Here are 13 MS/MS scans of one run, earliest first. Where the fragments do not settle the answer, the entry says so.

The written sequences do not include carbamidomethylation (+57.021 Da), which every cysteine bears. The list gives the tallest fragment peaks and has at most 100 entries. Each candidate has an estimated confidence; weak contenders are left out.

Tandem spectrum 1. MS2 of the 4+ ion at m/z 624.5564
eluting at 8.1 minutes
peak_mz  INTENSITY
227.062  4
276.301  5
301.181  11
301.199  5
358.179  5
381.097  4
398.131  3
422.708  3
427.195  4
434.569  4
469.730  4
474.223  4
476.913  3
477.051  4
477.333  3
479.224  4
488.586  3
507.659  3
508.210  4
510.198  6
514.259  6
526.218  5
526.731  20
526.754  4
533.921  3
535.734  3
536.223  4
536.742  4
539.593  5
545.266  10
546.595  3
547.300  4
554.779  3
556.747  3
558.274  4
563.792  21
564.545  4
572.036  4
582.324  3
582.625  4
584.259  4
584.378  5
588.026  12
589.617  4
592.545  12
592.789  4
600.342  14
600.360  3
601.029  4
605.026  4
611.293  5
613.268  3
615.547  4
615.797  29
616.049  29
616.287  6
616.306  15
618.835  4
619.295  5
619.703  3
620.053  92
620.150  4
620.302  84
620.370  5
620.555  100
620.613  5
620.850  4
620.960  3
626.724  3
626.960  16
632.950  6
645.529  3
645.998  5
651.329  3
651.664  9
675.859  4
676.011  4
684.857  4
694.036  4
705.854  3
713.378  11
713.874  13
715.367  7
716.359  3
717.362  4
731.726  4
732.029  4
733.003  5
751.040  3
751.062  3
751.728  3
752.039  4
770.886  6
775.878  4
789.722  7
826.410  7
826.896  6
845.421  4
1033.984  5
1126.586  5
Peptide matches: {"EDGNKPGKEDGNKPGKEDGNKPGK": 0.99}
Fragment assignments: b2-H2O = 227.062 | y3 = 301.181 | b4-H2O = 398.131 | y8++ = 422.708 | y15+++ = 514.259 | b5-H2O = 526.218 | b10-H2O++ = 526.731 | b10++ = 535.734 | y11-H2O++ = 554.779 | y11++ = 563.792 | y6 = 600.342 | y12-H2O++ = 618.835 | precursor-H2O++++ = 620.053 | precursor-NH3++++ = 620.302 | precursor-NH3++++ M+1 = 620.555 | y19+++ = 651.329 | y13-H2O++ = 675.859 | y13++ = 684.857 | y20+++ = 694.036 | y14++ = 713.378 | y14++ M+1 = 713.874 | y7 = 715.367 | y21+++ = 732.029 | y22+++ = 751.062 | y15++ = 770.886 | b8 = 826.410 | y16-NH3++ = 826.896 | b20++ = 1033.984 | y11 = 1126.586

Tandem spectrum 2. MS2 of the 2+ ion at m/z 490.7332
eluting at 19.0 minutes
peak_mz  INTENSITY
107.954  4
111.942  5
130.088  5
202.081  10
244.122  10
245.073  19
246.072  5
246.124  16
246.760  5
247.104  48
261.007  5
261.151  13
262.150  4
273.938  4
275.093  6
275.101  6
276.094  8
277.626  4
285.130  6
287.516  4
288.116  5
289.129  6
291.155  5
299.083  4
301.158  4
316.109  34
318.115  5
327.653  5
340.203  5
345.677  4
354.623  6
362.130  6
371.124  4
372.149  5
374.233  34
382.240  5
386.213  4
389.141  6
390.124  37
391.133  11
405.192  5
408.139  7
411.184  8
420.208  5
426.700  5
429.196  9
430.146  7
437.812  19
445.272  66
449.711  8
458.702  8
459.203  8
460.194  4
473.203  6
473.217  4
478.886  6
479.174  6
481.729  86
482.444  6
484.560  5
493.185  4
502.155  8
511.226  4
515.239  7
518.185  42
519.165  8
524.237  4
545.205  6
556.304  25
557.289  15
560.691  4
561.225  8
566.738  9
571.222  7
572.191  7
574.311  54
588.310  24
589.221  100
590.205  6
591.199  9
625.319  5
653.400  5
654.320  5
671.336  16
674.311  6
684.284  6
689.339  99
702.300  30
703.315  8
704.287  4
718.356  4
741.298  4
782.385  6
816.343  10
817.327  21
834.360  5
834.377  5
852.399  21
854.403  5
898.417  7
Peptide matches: {"QYDEALNK": 0.99}
Fragment assignments: y2-NH3 = 244.122 | int. DE = 245.073 | y2 = 261.151 | b2-NH3 = 275.101 | int. DEA = 316.109 | y3 = 374.233 | b3-H2O = 389.141 | b3-NH3 = 390.124 | y7++ = 426.700 | int. DEAL = 429.196 | y4 = 445.272 | int. YDEA = 479.174 | precursor-H2O++ = 481.729 | b4-H2O = 518.185 | b4-NH3 = 519.165 | y5-H2O = 556.304 | y5-NH3 = 557.289 | y5 = 574.311 | b5-H2O = 589.221 | b5-NH3 = 590.205 | y6-H2O = 671.336 | y6 = 689.339 | b6-H2O = 702.300 | b7-H2O = 816.343 | b7-NH3 = 817.327 | b7 = 834.360 | y7-H2O = 834.377 | y7 = 852.399

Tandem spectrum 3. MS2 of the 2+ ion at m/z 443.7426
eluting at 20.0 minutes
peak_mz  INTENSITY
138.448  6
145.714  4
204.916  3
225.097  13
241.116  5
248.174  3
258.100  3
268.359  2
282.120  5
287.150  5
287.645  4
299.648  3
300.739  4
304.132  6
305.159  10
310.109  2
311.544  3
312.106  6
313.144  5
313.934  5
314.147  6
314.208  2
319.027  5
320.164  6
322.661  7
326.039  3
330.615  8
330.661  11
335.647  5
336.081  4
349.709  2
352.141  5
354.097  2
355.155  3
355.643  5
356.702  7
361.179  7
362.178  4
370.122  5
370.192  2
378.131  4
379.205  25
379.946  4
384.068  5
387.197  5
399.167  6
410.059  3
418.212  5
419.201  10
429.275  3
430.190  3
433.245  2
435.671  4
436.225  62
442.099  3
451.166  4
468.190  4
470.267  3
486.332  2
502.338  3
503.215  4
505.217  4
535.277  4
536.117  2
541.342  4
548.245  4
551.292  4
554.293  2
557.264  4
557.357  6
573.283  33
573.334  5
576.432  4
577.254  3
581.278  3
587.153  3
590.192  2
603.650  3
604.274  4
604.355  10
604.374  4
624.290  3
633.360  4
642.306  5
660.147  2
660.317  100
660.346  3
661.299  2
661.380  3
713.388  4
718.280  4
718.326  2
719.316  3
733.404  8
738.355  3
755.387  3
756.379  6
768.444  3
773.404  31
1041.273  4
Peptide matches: {"ILSHGGFR": 0.99}
Fragment assignments: int. SH = 225.097 | y5++ = 287.150 | y2-NH3 = 305.159 | b3 = 314.208 | y6++ = 330.661 | y3-NH3 = 362.178 | y3 = 379.205 | y7++ = 387.197 | y4-NH3 = 419.201 | b4-H2O = 433.245 | y4 = 436.225 | y5 = 573.283 | y6-H2O = 642.306 | y6 = 660.317 | y7-H2O = 755.387 | y7-NH3 = 756.379 | y7 = 773.404

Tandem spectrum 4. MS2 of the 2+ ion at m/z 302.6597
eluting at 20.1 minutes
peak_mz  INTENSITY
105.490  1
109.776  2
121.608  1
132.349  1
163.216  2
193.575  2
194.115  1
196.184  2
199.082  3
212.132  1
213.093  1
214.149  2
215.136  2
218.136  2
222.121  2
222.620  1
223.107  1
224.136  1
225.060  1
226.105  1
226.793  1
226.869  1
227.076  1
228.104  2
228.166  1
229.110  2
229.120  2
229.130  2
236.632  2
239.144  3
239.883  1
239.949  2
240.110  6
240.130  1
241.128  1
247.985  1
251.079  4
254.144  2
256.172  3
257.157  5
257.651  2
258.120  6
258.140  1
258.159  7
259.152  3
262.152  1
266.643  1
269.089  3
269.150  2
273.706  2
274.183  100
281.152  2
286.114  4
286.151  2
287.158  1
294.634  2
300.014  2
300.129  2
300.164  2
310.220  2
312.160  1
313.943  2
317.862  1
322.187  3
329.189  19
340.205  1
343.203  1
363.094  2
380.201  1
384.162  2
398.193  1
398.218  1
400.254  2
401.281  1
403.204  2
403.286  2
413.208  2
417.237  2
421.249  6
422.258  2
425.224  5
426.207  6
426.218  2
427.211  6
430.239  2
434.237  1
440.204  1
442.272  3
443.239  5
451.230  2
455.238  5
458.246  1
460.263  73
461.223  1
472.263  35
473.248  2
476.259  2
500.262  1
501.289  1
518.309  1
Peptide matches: unassigned

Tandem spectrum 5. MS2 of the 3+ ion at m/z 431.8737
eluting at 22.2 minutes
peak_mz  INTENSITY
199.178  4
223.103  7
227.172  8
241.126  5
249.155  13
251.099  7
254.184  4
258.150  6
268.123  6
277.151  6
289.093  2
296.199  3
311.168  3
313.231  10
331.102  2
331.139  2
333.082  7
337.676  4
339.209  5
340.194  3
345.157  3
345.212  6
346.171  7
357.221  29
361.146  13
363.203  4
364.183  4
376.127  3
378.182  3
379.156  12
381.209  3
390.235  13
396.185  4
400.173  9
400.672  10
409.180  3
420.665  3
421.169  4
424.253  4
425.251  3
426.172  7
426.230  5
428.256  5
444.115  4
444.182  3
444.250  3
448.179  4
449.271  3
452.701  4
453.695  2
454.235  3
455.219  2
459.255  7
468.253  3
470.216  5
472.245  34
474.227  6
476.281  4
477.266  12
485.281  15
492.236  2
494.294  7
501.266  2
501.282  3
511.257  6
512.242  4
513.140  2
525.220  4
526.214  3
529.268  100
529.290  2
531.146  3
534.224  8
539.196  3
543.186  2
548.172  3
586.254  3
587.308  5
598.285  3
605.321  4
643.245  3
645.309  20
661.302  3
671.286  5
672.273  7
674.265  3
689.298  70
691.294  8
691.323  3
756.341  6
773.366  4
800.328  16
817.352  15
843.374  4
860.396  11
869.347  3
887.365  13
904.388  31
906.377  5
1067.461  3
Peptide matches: {"LLYYDSYNSR": 0.40, "anything else": 0.60}
Fragment assignments: a2 = 199.178 | b2 = 227.172 | b3 = 390.235 | y7-NH3++ = 444.182 | y7++ = 452.701 | y8-H2O++ = 525.220 | y8++ = 534.224 | y7-NH3 = 887.365 | y7 = 904.388 | y8 = 1067.461

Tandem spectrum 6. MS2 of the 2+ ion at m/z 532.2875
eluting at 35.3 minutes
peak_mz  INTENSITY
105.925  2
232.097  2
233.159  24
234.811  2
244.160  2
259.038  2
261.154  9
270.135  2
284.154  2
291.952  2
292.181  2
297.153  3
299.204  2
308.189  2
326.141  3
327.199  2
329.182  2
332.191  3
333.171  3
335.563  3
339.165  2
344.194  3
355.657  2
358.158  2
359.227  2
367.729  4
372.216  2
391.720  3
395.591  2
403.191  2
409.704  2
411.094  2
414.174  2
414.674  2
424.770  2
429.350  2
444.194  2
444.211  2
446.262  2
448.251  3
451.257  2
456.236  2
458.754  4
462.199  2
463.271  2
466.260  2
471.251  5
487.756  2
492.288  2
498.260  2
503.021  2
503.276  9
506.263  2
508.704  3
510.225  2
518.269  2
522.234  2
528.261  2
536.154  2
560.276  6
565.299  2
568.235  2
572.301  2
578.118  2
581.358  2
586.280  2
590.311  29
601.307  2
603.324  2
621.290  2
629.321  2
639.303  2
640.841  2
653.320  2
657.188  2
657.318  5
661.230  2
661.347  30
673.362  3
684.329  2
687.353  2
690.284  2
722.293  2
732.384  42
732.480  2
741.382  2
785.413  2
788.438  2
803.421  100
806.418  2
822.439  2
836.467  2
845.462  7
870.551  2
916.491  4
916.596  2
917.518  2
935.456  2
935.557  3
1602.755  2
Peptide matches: {"FLAAASGLGEK": 0.99}
Fragment assignments: a2 = 233.159 | b2 = 261.154 | int. LAAA = 327.199 | int. ASGL = 329.182 | b3 = 332.191 | y3 = 333.171 | y4 = 446.262 | y10++ = 458.754 | y5 = 503.276 | y6-H2O = 572.301 | y6 = 590.311 | y7 = 661.347 | y8 = 732.384 | y9-H2O = 785.413 | b9 = 788.438 | y9 = 803.421 | y10 = 916.491

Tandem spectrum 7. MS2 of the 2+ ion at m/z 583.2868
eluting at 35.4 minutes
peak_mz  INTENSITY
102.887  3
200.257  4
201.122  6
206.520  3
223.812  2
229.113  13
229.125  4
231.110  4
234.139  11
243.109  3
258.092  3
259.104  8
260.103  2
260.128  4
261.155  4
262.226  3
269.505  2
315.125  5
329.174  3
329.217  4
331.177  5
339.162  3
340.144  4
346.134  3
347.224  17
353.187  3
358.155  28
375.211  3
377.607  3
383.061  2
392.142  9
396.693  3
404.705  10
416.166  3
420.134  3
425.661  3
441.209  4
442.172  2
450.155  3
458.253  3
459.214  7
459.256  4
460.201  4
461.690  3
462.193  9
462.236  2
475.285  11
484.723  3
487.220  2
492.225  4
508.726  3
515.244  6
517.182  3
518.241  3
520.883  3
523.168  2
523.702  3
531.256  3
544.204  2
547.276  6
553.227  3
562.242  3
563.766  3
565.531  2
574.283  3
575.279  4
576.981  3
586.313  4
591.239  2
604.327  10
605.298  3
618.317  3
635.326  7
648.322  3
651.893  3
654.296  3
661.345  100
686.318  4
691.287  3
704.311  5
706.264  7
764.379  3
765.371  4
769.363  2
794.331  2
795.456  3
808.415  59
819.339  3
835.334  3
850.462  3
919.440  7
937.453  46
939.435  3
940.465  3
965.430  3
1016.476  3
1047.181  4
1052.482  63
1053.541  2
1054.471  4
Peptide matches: {"LDEFGEQLSK": 0.99}
Fragment assignments: a2 = 201.122 | b2 = 229.113 | y2 = 234.139 | int. GEQ = 315.125 | y3-H2O = 329.217 | y6++ = 331.177 | b3-H2O = 340.144 | y3 = 347.224 | b3 = 358.155 | int. DEF = 392.142 | y7++ = 404.705 | y4-NH3 = 458.253 | int. FGEQ = 462.193 | y4 = 475.285 | b4-H2O = 487.220 | y9-NH3++ = 518.241 | b5 = 562.242 | precursor-H2O++ = 574.283 | y5-H2O = 586.313 | y5 = 604.327 | y6 = 661.345 | b6 = 691.287 | y7 = 808.415 | b7 = 819.339 | y8-H2O = 919.440 | y8 = 937.453 | y9 = 1052.482

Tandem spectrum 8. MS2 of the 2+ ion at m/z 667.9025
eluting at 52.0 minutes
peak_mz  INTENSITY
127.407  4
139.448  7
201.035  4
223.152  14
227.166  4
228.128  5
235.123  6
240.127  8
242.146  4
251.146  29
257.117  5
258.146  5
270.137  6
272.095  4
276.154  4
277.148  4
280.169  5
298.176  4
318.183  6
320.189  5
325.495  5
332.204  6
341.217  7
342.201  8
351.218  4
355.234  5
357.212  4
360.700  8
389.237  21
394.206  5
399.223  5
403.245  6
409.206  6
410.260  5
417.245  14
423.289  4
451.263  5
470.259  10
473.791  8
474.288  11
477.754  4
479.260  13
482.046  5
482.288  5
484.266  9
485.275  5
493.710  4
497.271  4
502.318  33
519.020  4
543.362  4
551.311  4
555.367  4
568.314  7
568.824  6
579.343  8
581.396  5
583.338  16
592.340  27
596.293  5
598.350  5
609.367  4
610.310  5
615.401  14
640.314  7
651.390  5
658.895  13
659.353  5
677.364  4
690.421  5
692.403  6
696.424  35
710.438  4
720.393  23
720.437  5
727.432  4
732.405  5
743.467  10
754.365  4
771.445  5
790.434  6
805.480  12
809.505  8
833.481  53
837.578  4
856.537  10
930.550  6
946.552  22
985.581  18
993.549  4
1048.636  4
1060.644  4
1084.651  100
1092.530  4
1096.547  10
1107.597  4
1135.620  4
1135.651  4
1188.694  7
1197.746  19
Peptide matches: {"HIVELQIILEK": 0.99}
Fragment assignments: a2 = 223.152 | int. LQ = 242.146 | b2 = 251.146 | y2-H2O = 258.146 | y2 = 276.154 | b3-H2O = 332.204 | int. IVE = 342.201 | int. LQI = 355.234 | b6++ = 360.700 | y3 = 389.237 | b7++ = 417.245 | a4 = 451.263 | int. VELQ = 470.259 | b8++ = 473.791 | b4 = 479.260 | y4 = 502.318 | b5 = 592.340 | y5 = 615.401 | precursor-H2O++ = 658.895 | a6 = 692.403 | b6 = 720.393 | y6 = 743.467 | b7 = 833.481 | y7 = 856.537 | b8 = 946.552 | y8 = 985.581 | y9 = 1084.651 | b10 = 1188.694 | y10 = 1197.746

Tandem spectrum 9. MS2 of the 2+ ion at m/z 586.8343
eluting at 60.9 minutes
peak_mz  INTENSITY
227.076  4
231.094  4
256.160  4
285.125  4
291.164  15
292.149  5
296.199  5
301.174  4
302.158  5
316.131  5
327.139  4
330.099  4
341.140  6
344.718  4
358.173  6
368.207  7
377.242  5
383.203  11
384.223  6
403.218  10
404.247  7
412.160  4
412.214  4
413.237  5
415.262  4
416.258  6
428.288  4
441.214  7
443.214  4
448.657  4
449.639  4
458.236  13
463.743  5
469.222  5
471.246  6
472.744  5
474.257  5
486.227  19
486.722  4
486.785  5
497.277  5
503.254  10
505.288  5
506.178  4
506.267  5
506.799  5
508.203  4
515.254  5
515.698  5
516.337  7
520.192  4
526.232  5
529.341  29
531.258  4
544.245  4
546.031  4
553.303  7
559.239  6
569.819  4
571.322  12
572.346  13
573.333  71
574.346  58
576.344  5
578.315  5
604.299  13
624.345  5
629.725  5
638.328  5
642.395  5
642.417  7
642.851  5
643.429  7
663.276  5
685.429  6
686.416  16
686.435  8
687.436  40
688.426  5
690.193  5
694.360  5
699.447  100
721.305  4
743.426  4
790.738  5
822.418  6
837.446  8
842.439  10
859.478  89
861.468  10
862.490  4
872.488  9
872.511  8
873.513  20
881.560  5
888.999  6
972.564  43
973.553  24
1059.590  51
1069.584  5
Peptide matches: {"LSLCGLLLQR": 0.90}
Fragment assignments: b3-H2O = 296.199 | y3 = 416.258 | y8++ = 486.785 | y4 = 529.341 | b5 = 531.258 | y5 = 642.417 | y6 = 699.447 | y7-NH3 = 842.439 | y7 = 859.478 | y8 = 972.564 | y9 = 1059.590

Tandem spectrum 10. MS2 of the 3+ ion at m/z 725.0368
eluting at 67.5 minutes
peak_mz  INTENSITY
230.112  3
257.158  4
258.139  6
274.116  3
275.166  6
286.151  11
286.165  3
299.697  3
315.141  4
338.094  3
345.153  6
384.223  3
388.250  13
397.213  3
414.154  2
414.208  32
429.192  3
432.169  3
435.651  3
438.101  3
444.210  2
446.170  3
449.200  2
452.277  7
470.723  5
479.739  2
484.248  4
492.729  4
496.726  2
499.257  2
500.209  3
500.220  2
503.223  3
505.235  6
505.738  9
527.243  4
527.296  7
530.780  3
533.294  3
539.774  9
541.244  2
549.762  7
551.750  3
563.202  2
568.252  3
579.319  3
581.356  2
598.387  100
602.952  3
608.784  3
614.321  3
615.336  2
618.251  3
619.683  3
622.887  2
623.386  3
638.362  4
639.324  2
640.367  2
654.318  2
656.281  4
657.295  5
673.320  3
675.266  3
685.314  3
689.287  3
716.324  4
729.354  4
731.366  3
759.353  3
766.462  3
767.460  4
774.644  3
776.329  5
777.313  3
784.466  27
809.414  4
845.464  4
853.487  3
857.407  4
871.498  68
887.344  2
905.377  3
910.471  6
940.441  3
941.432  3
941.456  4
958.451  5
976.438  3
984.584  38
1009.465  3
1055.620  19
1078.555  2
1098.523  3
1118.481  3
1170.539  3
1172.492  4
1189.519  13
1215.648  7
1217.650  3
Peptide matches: {"VWQISDQTCAISWPLLQK": 0.99}
Fragment assignments: int. QT = 230.112 | y2-H2O = 257.158 | y2-NH3 = 258.139 | int. SW = 274.116 | y2 = 275.166 | b2 = 286.151 | y5++ = 299.697 | int. WQ = 315.141 | y6-NH3++ = 384.223 | y3 = 388.250 | b3 = 414.208 | int. SDQT = 432.169 | int. ISWP = 484.248 | b4 = 527.296 | y5-NH3 = 581.356 | y5 = 598.387 | b5 = 614.321 | b6 = 729.354 | y6 = 784.466 | y7-H2O = 853.487 | b7 = 857.407 | y7 = 871.498 | b8-H2O = 940.441 | b8-NH3 = 941.432 | b8 = 958.451 | y8 = 984.584 | y9 = 1055.620 | b9 = 1118.481 | b10-NH3 = 1172.492 | b10 = 1189.519 | y10 = 1215.648

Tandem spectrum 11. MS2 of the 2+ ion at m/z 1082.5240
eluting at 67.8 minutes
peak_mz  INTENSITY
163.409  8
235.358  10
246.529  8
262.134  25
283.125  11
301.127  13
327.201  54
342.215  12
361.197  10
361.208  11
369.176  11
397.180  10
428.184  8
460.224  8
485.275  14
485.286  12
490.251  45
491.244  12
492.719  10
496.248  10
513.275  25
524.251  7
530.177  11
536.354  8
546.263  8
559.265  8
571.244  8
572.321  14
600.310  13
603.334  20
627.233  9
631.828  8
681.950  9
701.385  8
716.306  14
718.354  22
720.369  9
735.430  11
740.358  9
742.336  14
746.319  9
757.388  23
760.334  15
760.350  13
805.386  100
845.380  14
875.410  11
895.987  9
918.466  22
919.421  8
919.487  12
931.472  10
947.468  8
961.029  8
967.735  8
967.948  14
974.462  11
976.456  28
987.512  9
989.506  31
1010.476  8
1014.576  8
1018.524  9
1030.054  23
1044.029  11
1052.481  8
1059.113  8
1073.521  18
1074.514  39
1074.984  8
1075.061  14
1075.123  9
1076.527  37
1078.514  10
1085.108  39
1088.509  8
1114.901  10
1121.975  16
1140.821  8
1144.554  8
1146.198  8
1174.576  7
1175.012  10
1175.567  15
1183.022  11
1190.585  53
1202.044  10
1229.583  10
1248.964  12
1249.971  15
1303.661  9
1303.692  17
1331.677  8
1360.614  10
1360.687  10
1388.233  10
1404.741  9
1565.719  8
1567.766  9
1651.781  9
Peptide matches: {"LVNWSCTLNSAISDIEVDK": 0.99}
Fragment assignments: y2 = 262.134 | int. NW = 301.127 | b3 = 327.201 | y3 = 361.208 | a4 = 485.286 | y4 = 490.251 | b4-NH3 = 496.248 | b4 = 513.275 | b5 = 600.310 | y5 = 603.334 | y6 = 718.354 | b6-H2O = 742.336 | b6 = 760.350 | y7 = 805.386 | y8 = 918.466 | y16++ = 919.421 | y17-NH3++ = 967.948 | b8 = 974.462 | y17++ = 976.456 | y9 = 989.506 | precursor-H2O++ = 1073.521 | y10 = 1076.527 | b9 = 1088.509 | b10 = 1175.567 | y11 = 1190.585 | b11-NH3 = 1229.583 | y12 = 1303.661 | y13 = 1404.741 | y15 = 1651.781

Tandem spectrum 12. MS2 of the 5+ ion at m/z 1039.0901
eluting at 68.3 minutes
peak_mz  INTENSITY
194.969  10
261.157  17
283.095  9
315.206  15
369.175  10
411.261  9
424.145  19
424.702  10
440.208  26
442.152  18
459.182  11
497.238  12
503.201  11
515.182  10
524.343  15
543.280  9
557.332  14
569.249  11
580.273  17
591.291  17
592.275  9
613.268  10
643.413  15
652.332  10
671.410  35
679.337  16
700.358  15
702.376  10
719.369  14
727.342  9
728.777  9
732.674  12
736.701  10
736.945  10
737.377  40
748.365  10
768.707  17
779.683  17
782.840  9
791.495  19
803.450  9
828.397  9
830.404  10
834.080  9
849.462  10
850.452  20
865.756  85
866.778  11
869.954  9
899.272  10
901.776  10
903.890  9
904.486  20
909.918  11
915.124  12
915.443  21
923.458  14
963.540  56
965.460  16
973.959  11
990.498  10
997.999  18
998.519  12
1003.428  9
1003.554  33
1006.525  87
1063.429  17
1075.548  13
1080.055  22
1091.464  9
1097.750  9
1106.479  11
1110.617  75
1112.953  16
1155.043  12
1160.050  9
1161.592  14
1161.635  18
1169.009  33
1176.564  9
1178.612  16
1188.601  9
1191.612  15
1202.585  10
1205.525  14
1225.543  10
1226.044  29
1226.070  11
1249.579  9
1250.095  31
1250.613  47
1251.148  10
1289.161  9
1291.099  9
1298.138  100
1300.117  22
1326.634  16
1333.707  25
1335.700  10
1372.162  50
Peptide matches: none found

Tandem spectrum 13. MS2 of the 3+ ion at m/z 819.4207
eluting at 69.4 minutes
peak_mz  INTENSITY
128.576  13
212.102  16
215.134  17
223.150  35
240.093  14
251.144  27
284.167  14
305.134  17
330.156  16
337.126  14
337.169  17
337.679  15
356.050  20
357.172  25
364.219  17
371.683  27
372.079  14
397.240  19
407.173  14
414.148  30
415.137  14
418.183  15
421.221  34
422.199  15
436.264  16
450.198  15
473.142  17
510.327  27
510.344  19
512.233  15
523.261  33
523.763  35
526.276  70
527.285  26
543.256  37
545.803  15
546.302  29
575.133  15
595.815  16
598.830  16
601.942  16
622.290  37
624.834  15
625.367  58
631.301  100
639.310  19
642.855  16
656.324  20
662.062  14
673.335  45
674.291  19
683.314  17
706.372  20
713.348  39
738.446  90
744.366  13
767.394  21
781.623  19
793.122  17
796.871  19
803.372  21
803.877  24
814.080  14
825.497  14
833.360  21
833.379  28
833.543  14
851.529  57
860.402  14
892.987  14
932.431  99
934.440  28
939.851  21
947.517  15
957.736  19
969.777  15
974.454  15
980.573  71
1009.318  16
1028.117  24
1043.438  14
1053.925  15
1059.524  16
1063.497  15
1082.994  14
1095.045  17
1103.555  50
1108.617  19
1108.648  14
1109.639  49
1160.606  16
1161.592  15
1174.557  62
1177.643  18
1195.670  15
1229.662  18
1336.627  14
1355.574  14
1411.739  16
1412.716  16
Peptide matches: {"HIFQFCVLESSQEILDLIHK": 0.99}
Fragment assignments: y2 = 284.167 | int. FCV = 407.173 | y4 = 510.344 | b8++ = 523.261 | b8++ M+1 = 523.763 | b4 = 526.276 | y9-NH3++ = 546.302 | b10-H2O++ = 622.290 | y5 = 625.367 | b10++ = 631.301 | b5-NH3 = 656.324 | b5 = 673.335 | y12++ = 706.372 | y6 = 738.446 | b13++ = 803.372 | b13++ M+1 = 803.877 | b6 = 833.379 | y7 = 851.529 | b7 = 932.431 | y8 = 980.573 | y18-NH3++ = 1095.045 | y18++ = 1103.555 | y9 = 1108.648 | b9 = 1174.557 | y10-H2O = 1177.643 | y10 = 1195.670 | y12 = 1411.739

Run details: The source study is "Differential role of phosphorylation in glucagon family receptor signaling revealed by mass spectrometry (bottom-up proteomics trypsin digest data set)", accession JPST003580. Taxon: Homo sapiens. Recorded for this sample: strain: FreeStyle 293-F; material: cells; treatment: GIP (1-42); dose: 1 µM; time: 10 min. The proteins had been digested by trypsin.